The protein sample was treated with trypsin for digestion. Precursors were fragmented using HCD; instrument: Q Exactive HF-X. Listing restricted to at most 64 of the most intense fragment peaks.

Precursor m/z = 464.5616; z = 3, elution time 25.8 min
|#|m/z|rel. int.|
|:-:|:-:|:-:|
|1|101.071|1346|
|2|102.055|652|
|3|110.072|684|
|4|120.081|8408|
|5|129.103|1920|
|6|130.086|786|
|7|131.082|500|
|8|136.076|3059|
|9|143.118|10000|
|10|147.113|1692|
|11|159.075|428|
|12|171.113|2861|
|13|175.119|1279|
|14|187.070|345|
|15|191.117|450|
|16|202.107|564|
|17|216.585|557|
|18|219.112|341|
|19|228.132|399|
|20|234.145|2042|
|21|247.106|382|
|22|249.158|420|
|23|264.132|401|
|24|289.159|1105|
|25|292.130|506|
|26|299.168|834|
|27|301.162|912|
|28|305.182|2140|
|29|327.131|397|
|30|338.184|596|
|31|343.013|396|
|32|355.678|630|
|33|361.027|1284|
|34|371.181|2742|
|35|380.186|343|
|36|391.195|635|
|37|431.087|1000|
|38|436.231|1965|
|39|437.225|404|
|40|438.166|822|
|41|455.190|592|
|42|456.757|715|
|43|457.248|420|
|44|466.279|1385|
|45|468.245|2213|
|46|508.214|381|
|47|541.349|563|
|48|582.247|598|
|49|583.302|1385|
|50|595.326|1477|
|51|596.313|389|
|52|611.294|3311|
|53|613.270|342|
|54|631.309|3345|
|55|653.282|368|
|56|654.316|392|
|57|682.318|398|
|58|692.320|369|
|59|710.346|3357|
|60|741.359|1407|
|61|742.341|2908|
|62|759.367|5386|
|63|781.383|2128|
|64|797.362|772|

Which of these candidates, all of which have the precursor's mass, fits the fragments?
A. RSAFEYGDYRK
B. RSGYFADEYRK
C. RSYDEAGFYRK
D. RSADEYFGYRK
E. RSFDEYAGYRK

RSGYFADEYRK, choice B. Count the b and y ions that match: 2 for A, 10 for B, 2 for C, 2 for D and 2 for E.

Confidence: near certain
Peak identities:
imm E: 102.055
imm F: 120.081
y1-H2O: 129.103
y1-NH3: 130.086
imm Y: 136.076
y1: 147.113
y4-H2O(2+): 289.159
b3: 301.162
y5(2+): 355.678
y6(2+): 391.195
b8-NH3(2+): 455.190
y3: 466.279
a5: 583.302
y4: 595.326
b5: 611.294
y5: 710.346
y6: 781.383
b7: 797.362
Probably mixed in: AVQYYASK, charge 2, m/z 465.24; its peaks: b2 171.113, y2 234.145, y3 305.182, y4 468.245, y5 631.309, y6 759.367